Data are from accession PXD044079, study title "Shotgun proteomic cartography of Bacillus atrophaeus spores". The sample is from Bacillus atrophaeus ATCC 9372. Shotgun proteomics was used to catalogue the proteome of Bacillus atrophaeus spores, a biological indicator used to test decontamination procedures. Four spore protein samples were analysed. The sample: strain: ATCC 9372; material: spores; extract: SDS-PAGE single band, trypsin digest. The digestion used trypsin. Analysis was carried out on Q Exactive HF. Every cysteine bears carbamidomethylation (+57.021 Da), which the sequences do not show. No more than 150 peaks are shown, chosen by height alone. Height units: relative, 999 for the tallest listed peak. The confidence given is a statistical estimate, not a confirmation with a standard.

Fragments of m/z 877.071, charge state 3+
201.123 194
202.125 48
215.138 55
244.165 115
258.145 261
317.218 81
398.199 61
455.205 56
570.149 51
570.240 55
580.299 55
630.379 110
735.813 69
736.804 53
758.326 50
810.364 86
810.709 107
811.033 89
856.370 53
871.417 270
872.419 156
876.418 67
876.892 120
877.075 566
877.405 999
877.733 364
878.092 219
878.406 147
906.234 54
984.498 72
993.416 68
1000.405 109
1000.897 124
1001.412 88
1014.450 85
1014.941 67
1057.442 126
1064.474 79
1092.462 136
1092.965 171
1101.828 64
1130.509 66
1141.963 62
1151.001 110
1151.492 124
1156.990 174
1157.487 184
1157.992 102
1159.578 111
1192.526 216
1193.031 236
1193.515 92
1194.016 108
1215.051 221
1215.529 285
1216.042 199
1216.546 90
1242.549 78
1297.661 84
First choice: SIGASSVIEGGQTMNPSTEDIAEAVK + a calcium ion in place of two protons (+37.947 Da) (site open) (about even)
Neutral mass: 2628.191 Da
Marked peaks: 201.12: b2, 202.13: b2 isotope, 258.15: b3, 317.22: y3, 398.20: b5-H2O, 580.30: y11++, 630.38: y6, 810.36: y24+++, 877.08: p+++, 877.41: p+++ isotope, 877.73: p+++ 2nd isotope, 1014.45: y19++, 1151.00: y22++, 1159.58: y11, 1215.05: y24++